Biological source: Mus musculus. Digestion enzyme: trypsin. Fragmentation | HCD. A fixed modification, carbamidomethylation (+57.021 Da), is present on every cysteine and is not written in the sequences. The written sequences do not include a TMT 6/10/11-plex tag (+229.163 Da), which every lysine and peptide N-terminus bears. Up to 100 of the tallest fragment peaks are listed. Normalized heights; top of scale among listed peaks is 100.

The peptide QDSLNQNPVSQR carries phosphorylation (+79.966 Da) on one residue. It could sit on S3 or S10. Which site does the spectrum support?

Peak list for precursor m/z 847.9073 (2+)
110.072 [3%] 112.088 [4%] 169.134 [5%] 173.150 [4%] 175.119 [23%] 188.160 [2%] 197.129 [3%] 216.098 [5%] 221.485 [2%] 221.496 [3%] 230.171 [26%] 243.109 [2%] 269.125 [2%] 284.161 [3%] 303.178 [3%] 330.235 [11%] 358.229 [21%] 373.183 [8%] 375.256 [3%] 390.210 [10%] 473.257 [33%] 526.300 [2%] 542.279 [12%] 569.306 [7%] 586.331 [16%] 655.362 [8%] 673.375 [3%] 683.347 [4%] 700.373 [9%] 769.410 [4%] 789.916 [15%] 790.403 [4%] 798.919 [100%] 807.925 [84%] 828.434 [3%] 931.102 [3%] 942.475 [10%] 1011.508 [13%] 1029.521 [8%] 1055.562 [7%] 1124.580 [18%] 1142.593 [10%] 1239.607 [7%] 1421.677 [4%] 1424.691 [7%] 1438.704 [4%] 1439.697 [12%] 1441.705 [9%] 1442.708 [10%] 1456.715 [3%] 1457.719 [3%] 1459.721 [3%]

Position of the modification: S3. Written out: QDS[+79.9663]LNQNPVSQR. y3 at 390.210, y5 at 586.331 and y8 at 942.475: consistent with S3, not with S10.

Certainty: 0.99
Matched peaks:
  112.09 Imm-R-NH3
  169.13 int(PV-CO)
  175.12 y1
  197.13 int(PV)
  216.10 int(SQ)
  230.17 cleaved tag
  243.11 int(NQ)
  284.16 int(PVS)
  303.18 y2
  330.24 a1
  358.23 b1
  373.18 y3-NH3
  390.21 y3
  473.26 b2
  542.28 b3-H3PO4
  569.31 y5-NH3
  586.33 y5
  655.36 b4-H3PO4
  683.35 y6-NH3
  700.37 y6
  769.41 b5-H3PO4
  798.92 p-H3PO4²⁺
  828.43 y7
  942.48 y8
  1011.51 b7-H3PO4
  1055.56 y9
  1124.58 y10-H3PO4
  1239.61 y11-H3PO4